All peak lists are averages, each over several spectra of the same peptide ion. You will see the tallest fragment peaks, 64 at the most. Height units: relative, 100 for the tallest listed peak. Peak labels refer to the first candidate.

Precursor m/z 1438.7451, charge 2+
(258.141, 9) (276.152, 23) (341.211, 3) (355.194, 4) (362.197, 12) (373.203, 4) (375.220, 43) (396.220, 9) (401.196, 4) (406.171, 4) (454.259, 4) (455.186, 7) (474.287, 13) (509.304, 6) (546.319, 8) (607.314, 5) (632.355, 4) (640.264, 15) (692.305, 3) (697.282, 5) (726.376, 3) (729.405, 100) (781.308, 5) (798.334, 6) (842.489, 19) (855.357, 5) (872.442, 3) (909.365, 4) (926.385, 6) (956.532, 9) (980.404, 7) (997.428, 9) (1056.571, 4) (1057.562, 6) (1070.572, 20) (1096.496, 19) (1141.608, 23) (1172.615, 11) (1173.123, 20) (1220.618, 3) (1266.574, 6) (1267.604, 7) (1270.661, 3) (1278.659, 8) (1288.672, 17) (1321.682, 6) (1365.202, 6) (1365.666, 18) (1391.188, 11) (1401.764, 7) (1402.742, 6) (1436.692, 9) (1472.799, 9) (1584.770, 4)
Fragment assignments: y2 = 276.152, y3 = 375.220, y4 = 474.287, y6 = 632.355, y7 = 729.405, y8 = 842.489, y9 = 956.532, y10 = 1070.572, y11 = 1141.608, y12 = 1288.672, y13 = 1401.764, y14 = 1472.799, y22²⁺ = 1172.615, y25²⁺ = 1321.682, y26²⁺ = 1365.202, y2-H2O = 258.141, y12-H2O = 1270.661, int(PSAV) = 355.194, int(PGLQ) = 396.220, int(PSAVV) = 454.259, int(PGLQI) = 509.304, int(PNPGLQ) = 607.314, y22²⁺ isotope = 1173.123
ID: FSSPNPGLQITDFALFANNLPSAVVEK
Confidence in the match: 99%
Close rivals: none close
PTMs: none
Theoretical neutral mass: 2875.4756 Da
Matched intensity: 63%
Backbone bonds with an ion: 15 of 26
Stretches of unproven order: S3-N5, P6-F13, S22-A23, E26-K27

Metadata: Species sampled: Zea mays. Tandem mass spectra were obtained by CID.